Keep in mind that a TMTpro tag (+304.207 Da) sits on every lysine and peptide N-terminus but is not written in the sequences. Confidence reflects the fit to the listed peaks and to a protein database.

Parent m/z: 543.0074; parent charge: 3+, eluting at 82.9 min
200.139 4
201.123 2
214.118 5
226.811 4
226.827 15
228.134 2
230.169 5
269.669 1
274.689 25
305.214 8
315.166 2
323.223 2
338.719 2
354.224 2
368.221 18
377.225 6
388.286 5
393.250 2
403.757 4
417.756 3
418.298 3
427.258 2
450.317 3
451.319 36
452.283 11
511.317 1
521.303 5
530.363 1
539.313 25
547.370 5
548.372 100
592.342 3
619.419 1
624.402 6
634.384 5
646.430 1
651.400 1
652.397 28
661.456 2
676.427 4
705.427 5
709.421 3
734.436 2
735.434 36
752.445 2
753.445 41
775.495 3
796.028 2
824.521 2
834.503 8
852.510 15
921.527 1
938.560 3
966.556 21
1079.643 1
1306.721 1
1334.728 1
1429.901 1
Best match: FSLTVNLPK
ID confidence: very strong
PTMs: only the fixed ones; Elemental formula: C64[13C]14H129N13[15N]4O19; Precursor error: +0.1 ppm; From protein: Sensory/regulatory protein RpfC (Bd0596, Q6MQ84); Residues: 625-633; Organism: Bdellovibrio bacteriovorus; Order not fixed by the main ion series: none
Ion assignments: 200.139 (NL-CO internal), 201.123 (SL internal), 214.118 (VN internal), 228.134 (NL internal), 274.689 (y(2)++), 305.214 (whole tag), 315.166 (TVN internal), 451.319 (y(1)), 452.283 (b(1)), 511.317 (a(2)), 521.303 (b(2)-H2O), 530.363 (y(2)-H2O), 539.313 (b(2)), 548.372 (y(2)), 624.402 (a(3)), 634.384 (b(3)-H2O), 652.397 (b(3)), 661.456 (y(3)), 735.434 (b(4)-H2O), 753.445 (b(4)), 775.495 (y(4)), 824.521 (a(5)), 834.503 (b(5)-H2O), 852.510 (b(5)), 938.560 (a(6)), 966.556 (b(6)), 1079.643 (b(7))

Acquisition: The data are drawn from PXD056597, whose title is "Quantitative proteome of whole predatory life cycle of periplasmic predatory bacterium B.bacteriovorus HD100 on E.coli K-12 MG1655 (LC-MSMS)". The sample was taken from Bdellovibrio bacteriovorus HD100. Sample details: strain: HD100 and K-12 MG1655; material: cell pellet; genotype: wild type; medium: Ca/HEPES buffer. Cleavage enzyme: trypsin. Instrument for these spectra: Orbitrap Fusion Lumos.